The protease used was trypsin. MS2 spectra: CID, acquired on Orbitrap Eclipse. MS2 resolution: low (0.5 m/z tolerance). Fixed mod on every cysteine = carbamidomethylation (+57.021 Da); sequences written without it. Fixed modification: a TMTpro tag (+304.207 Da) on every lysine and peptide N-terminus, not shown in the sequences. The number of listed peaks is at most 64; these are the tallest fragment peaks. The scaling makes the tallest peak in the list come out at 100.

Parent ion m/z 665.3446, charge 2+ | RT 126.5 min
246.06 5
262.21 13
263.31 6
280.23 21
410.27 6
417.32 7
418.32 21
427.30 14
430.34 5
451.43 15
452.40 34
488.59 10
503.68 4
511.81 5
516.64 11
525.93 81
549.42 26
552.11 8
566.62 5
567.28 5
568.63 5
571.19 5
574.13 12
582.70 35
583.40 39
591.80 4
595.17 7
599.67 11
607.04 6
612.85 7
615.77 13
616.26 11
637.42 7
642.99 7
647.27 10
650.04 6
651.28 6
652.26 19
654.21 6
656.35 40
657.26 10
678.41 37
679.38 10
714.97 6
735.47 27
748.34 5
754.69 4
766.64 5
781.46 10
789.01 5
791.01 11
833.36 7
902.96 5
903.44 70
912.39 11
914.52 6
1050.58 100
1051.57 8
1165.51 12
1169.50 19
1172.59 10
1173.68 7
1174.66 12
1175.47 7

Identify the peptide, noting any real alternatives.
1. IMEGPAFNF 99%

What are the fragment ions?
y2 280.23
y3 427.30
y5 595.17
y6 652.26
y7 781.46
y8 912.39
b1 418.32
b2 549.42
b3 678.41
b4 735.47
b6 903.44
b7 1050.58
y2-H2O 262.21
y3-NH3 410.27
p-H2O++ 656.35
b3 M+1 679.38
b7 M+1 1051.57

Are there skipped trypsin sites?
No, none.

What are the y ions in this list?
y2, y3, y5, y6, y7 and y8.

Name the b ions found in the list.
b1, b2, b3, b4, b6 and b7.

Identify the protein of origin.
Pyruvate dehydrogenase E1 component subunit beta, mitochondrial (Pdhb, Q9D051), residues 309 to 317.